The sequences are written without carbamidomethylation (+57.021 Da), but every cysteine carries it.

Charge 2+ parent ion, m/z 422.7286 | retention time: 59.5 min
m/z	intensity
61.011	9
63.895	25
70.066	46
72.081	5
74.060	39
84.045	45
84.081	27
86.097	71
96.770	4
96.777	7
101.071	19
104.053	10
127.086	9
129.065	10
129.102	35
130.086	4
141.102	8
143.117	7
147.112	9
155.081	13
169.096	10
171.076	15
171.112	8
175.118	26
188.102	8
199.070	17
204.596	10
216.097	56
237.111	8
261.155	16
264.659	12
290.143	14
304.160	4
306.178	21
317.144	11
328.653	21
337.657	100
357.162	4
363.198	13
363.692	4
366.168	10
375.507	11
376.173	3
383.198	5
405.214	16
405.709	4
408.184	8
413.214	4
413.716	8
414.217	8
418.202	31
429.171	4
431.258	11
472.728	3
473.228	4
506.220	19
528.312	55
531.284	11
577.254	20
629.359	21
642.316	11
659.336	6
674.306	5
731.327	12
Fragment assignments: immonium P at 70.066, a1 at 74.060, immonium K-NH3 at 84.081, immonium L/I at 86.097, internal PG-CO at 127.086, y1-H2O at 129.102, y1-NH3 at 130.086, internal GL-CO at 143.117, y1 at 147.112, internal PG at 155.081, internal GL at 171.112, a2 at 188.102, b2-NH3 at 199.070, b2 at 216.097, y3 at 261.155, y6++ at 264.659, y7-H2O++ at 306.178, b3 at 317.144, y8-H2O++ at 363.198, y8-NH3++ at 363.692, p-NH3++ at 414.217, y5 at 431.258, y6 at 528.312, y7 at 629.359
Shortlist:
1. TNTPGLGGK | high, 98%
PTMs: none | Chemical formula: C35H61N11O13

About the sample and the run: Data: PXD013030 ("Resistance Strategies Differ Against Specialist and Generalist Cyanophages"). Conditions of this sample: organism: Synechococcus; treatment: cyanophage infection. Digestion was done with trypsin. These are HCD spectra acquired on Q Exactive.